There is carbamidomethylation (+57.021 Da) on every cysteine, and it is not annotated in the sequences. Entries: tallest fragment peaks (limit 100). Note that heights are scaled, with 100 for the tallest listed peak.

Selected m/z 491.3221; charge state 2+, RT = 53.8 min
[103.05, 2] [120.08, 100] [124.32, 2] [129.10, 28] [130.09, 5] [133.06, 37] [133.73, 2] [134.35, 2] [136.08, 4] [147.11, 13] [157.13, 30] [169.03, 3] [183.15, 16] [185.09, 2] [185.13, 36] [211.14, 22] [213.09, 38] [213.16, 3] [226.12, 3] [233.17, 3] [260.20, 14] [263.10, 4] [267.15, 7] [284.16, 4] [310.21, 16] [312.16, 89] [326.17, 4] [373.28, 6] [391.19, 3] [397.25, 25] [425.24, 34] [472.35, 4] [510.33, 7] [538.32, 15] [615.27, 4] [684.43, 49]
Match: IAIPDVILK
Confidence in the match: 0.99
Alternative assignments: nothing close
PTMs: none | Calculated mass: 980.6270 Da | Precursor mass error: +2.7 ppm | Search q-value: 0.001 | Neutral mass: 980.630 Da | Residues whose order the peaks leave open: I1-A2, P4-D5
Annotated peaks:
129.10: y1-H2O
130.09: y1-NH3
147.11: y1
157.13: a2
185.13: b2
260.20: y2
312.16: internal-PDV
326.17: internal-IPD
373.28: y3
425.24: internal-IPDV
472.35: y4
538.32: internal-PDVIL
684.43: y6

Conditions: The sample: organism: Treponema pedis; material: cell pellet. Protease for the digest: trypsin. Mass spectrometer used: Q Exactive.